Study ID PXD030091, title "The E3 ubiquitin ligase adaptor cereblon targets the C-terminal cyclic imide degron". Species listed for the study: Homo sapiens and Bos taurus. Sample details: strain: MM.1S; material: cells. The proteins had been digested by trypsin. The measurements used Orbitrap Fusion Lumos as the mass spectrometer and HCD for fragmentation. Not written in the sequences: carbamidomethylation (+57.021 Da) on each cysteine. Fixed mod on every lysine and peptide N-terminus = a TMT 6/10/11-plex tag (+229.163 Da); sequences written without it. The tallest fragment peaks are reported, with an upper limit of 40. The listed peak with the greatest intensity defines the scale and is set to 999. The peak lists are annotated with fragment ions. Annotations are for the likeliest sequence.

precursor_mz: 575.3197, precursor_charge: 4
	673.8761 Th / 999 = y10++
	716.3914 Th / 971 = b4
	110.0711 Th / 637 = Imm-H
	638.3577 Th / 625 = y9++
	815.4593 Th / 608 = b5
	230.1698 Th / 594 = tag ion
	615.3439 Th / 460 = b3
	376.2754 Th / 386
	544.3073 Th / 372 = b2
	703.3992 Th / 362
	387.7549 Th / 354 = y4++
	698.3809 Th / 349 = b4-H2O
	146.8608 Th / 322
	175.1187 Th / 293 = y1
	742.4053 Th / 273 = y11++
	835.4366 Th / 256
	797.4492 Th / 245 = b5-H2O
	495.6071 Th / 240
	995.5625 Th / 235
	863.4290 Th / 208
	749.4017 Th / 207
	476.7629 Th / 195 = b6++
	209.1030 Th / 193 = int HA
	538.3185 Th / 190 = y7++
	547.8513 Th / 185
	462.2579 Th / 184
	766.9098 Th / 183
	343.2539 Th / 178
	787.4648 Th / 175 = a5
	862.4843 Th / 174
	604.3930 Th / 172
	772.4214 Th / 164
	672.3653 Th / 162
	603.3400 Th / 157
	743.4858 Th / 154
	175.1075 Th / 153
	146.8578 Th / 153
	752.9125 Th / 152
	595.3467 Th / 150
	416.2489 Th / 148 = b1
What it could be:
#1 WQATVHAAESVDEKLR [99%]
Molecular formula: C96[13C]8H166N26[15N]2O30
Precursor mass error: -1.6 ppm
Share of listed intensity explained: 63%
Backbone bonds with an ion: 10 of 15
Source protein: Large ribosomal subunit protein mL65 (MRPS30, Q9NP92)
Protein positions: 66-81
Organism: Homo sapiens